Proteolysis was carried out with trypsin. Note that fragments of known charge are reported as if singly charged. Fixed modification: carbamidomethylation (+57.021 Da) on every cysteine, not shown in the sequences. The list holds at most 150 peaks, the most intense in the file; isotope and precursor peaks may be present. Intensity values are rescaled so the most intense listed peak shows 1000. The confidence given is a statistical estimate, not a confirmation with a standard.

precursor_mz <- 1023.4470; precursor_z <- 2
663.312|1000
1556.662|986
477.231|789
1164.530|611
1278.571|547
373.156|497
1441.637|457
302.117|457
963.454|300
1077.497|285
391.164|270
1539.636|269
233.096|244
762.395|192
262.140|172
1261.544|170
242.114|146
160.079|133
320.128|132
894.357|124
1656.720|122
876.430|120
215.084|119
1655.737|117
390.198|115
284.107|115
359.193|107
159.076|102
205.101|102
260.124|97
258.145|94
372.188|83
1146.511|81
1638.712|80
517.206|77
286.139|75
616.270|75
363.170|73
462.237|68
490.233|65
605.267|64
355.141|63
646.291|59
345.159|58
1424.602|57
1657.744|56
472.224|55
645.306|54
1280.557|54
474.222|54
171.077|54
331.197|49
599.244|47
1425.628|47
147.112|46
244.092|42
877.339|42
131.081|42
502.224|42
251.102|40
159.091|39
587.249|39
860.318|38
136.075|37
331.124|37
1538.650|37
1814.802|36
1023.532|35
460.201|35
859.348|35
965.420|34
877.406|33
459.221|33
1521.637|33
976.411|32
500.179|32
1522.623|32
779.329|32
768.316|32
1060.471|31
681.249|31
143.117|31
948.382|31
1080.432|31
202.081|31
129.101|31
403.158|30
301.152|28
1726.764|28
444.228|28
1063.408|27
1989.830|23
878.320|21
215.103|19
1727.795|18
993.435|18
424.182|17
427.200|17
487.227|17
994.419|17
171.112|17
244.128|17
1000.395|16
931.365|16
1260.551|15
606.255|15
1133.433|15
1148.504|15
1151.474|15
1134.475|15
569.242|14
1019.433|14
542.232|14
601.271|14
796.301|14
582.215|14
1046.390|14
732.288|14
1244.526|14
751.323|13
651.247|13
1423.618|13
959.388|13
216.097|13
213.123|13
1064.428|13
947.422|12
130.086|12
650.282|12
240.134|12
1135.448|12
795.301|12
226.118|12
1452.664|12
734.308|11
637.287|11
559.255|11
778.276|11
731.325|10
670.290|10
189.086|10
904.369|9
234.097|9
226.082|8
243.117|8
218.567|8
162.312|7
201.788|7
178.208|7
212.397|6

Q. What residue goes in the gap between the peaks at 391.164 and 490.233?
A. The gap equals 99.069 and corresponds to valine (V), which has a residue mass of 99.068.

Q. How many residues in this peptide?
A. 18 residues.

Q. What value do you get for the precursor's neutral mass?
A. The expression (m/z − 1.00728) × 2 evaluates to 2044.879 Da.

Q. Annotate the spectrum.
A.
- 147.112: y(1)
- 262.140: y(2)
- 390.198: y(3)
- 477.231: y(4)
- 663.312: y(5)
- 963.454: y(8)
- 1077.497: y(9)
- 1164.530: y(10)
- 1278.571: y(11)
- 1441.637: y(12)
- 1556.662: y(13)
- 1655.737: y(14)
- 1726.764: y(15)
- 233.096: b(2)
- 320.128: b(3)
- 391.164: b(4)
- 490.233: b(5)
- 605.267: b(6)
- 129.101: y(1)-H2O
- 130.086: y(1)-NH3
- 244.128: y(2)-H2O
- 372.188: y(3)-H2O
- 459.221: y(4)-H2O
- 460.201: y(4)-NH3
- 645.306: y(5)-H2O
- 1060.471: y(9)-NH3
- 1146.511: y(10)-H2O
- 1260.551: y(11)-H2O
- 1261.544: y(11)-NH3
- 1423.618: y(12)-H2O
- 1424.602: y(12)-NH3
- 1538.650: y(13)-H2O
- 1539.636: y(13)-NH3
- 215.084: b(2)-H2O
- 302.117: b(3)-H2O
- 373.156: b(4)-H2O
- 472.224: b(5)-H2O
- 587.249: b(6)-H2O
- 205.101: a(2)
- 363.170: a(4)
- 462.237: a(5)
- 131.081: SA-CO internal
- 143.117: AV-CO internal
- 159.076: SA internal
- 171.077: TS-H2O internal
- 171.112: AV internal
- 189.086: TS internal
- 202.081: NS internal
- 215.103: VD internal
- 216.097: SQ internal
- 240.134: SAV-H2O internal
- 242.114: TSA-H2O internal
- 244.092: QD internal
- 258.145: SAV internal
- 260.124: TSA internal
- 286.139: AVD internal
- 301.152: SNV internal
- 331.124: SQD internal
- 359.193: TSAV internal
- 403.158: NSNS internal
- 487.227: SNVW internal
- 517.206: WSQD internal
- 136.075: immonium Y
- 159.091: immonium W
- 234.097: b(2) M+1
- 243.117: TSA-H2O internal M+1

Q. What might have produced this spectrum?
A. MTSAVDYNSNSNVWSQDK - confident

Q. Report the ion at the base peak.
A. At m/z 663.312 the ion is y(5), which denotes the last 5 residues (WSQDK), charge 1+.

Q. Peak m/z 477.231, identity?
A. The peak at m/z 477.231 comes from y(4), that is, the last 4 residues (SQDK), charge 1+.

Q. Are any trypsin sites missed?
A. Missed sites: 0.